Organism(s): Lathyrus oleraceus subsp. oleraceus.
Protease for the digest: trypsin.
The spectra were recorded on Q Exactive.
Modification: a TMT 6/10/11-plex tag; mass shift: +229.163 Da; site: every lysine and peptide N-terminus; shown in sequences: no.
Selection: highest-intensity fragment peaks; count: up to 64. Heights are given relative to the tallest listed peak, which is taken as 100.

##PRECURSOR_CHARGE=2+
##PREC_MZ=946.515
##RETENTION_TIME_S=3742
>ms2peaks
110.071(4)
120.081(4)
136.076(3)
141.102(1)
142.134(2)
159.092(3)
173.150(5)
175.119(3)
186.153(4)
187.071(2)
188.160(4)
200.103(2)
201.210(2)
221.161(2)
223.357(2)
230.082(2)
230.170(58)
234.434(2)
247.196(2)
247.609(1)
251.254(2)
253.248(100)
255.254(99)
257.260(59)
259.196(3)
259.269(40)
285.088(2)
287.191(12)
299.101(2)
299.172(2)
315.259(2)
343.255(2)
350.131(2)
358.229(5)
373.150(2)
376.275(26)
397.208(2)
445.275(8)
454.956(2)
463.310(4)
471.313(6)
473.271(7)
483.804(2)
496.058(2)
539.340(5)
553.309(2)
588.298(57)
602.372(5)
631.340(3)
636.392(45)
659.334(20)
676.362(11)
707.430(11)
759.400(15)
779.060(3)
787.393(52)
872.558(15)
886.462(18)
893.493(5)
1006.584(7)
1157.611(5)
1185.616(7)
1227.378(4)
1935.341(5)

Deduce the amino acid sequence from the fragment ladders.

Precursor (2+) at m/z 946.515: neutral mass 1891.015 Da.

With water plus a proton (19.018) as the starting point, the y ladder from the C-terminus reads:
y1 376.275: +357.257 = K(+229.16)
y2 539.340: +163.065 = Y
y3 636.392: +97.052 = P
y4 707.430: +71.038 = A
y 893.493: +186.063 = possibly W, or A + D, or E + G
y 1006.584: +113.091 = L/I
Step from the final y ion to the whole peptide (MH+): 885.44 = an unresolved gap

The b-ion series, read from the N-terminus, with a start of 1.007 (one proton):
b1 287.191: +286.184 = G with the terminal +229.16
b2 473.271: +186.080 = W
b3 588.298: +115.027 = D
b4 659.334: +71.036 = A
b5 787.393: +128.059 = Q
b6 886.462: +99.069 = V
b 1185.616: +299.154 = possibly L/I + W

These steps get as far as GWDAQVL[gap 186.063]APYK, leaving the gaps open. Mass does not tell L from I, so L stands for either.

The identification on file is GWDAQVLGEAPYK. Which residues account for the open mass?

The gap of 186.063 is GE, calculated 186.064.
Its calculated mass is 1891.025 Da, and the precursor gives 1891.015.

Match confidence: 0.90
Peaks accounted for:
230.170  whole tag
588.298  b3
787.393  b5
636.392  y3
376.275  y1
659.334  b4
886.462  b6
759.400  a5
287.191  b1
707.430  y4
445.275  a2
1185.616  b9
473.271  b2
1006.584  y7
539.340  y2
1157.611  a9
893.493  y6
136.076  imm Y
159.092  imm W
259.196  a1
631.340  a4
299.172  internal AQV
373.150  internal WDA